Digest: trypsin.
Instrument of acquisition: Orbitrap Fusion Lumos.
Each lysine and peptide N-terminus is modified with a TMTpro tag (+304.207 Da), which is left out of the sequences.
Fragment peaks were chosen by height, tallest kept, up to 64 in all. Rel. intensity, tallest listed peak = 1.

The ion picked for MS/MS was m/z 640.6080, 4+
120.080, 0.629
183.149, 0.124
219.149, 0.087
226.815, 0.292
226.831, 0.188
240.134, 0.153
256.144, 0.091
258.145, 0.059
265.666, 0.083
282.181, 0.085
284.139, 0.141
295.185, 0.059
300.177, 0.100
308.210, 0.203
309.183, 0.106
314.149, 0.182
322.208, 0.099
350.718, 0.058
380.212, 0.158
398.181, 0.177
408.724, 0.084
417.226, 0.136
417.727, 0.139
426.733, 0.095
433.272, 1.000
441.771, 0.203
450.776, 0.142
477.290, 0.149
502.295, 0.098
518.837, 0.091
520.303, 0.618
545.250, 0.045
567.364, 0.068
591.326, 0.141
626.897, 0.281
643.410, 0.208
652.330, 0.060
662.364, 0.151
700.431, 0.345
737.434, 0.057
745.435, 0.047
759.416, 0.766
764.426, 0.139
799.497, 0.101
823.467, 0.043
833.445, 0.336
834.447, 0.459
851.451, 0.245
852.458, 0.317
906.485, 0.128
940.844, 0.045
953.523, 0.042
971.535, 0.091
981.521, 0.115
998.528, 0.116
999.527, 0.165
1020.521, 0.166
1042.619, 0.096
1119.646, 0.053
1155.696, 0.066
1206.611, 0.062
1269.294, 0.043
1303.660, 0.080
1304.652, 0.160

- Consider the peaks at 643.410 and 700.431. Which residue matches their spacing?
  That is a gap of 57.021, so it matches glycine (G) (residue mass 57.021).

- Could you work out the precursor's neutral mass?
  Evaluating 4 × (m/z − 1.00728) gives 2558.403 Da.

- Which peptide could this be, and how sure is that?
  QPIGVTAAITPWNFPAAMITR
Conf.: near certain

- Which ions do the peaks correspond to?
  b1+ at 433.272; y7+ at 759.416; immonium F at 120.080; b4+ at 700.431; b3+ at 643.410; int(PWN) at 398.181; y9+ at 1020.521; y7++ at 380.212; int(PAA) at 240.134; y6+ at 662.364; y5+ at 591.326; y8+ at 906.485; b5+ at 799.497; b8+ at 1042.619; y11+ at 1303.660; b9+ at 1155.696; y10+ at 1206.611; y11++ at 652.330; int(GVT) at 258.145; int(PWNF) at 545.250

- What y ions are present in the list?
  y5, y6, y7, y8, y9, y10 and y11.

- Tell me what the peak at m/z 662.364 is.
  mz=662.364; ion=y6+; description=the last 6 residues (AAMITR), charge 1+